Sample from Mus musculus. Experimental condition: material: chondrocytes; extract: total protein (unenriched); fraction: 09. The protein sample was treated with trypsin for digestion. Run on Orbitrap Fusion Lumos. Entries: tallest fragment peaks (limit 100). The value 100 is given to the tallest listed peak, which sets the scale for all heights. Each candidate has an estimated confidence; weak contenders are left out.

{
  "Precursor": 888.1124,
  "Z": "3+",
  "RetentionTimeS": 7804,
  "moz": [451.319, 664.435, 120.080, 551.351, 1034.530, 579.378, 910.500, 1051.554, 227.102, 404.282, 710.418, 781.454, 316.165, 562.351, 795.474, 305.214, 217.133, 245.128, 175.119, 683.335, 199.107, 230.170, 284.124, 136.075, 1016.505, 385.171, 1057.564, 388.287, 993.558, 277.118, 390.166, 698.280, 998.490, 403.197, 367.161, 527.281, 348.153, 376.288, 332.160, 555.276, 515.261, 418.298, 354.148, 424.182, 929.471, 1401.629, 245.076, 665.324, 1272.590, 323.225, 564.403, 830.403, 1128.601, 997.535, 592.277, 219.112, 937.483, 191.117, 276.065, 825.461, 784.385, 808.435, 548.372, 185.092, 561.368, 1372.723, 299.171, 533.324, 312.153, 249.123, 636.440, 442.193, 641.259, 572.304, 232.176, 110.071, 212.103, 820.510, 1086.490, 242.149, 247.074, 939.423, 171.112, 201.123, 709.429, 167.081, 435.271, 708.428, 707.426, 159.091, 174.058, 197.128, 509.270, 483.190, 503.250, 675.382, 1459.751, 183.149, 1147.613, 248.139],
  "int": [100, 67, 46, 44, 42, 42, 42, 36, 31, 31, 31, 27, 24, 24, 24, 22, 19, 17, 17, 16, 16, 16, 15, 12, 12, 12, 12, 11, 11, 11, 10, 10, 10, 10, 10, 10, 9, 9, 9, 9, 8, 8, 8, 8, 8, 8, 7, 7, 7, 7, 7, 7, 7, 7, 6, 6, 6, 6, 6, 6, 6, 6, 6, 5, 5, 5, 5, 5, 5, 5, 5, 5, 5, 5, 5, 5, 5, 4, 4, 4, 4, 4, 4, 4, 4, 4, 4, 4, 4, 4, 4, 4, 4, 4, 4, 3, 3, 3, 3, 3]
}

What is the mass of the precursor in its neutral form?
With 1.00728 as the proton mass, (m/z − 1.00728) × 3 = 2661.315 Da.

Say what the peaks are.
immonium F at 120.080; b1 at 174.058; internal PEG at 284.124; internal GLQ at 299.171; cleaved tag at 305.214; internal PFA at 316.165; internal SPF at 332.160; internal AFE at 348.153; b3-H2O at 354.148; internal TPEG at 385.171; internal SPFA at 403.197; internal PEGTG at 442.193; y1 at 451.319; b4-H2O at 483.190; internal PEGTGL at 555.276; y2-H2O at 561.368; y2-NH3 at 562.351; y2 at 579.378; internal PFAFE at 592.277; b6-H2O at 641.259; b7-H2O at 698.280; y3 at 710.418; y4 at 781.454; y5 at 910.500; b9-H2O at 939.423; y6 at 1057.564; b10-H2O at 1086.490; y7 at 1128.601; b12-H2O at 1272.590; y9 at 1372.723; y10 at 1459.751

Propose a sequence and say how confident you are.
[+42.0106]-MTPEGTGLQFVSPFAFEAMQK[+304.2071]
Probability correct: 99%
Other contenders: none

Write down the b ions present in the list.
b1.

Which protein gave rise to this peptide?
Integrator complex subunit 2 (Ints2, Q80UK8), residues 1 to 21.

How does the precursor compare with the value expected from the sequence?
+0.4 ppm, based on a calculated m/z of 888.1121.